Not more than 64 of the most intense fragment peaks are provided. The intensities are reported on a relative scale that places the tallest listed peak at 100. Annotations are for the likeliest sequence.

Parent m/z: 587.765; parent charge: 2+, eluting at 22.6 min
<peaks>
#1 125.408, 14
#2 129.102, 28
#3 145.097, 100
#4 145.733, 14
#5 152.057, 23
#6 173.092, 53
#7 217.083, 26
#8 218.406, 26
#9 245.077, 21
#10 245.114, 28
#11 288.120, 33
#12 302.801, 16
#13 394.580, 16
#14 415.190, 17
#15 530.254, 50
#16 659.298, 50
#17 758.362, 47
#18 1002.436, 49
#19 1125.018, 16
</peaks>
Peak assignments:
145.097  a2
173.092  b2
217.083  int DE-CO
245.077  int DE
245.114  y2
288.120  b3
415.190  int EER
530.254  y4
659.298  y5
758.362  y6
1002.436  y8
Top hit: TADEVEERPE - high, 99%
Elemental formula: C47H75N13O22; Cleavages seen: 6 of 9; Specificity: one end was not made by the enzyme

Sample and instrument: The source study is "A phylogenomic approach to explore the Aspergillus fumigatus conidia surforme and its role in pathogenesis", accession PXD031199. Experimental condition: material: conidial surface peptides (trypsin shaving); medium: potato dextrose agar. Protease: trypsin. The instrument used was Q Exactive HF.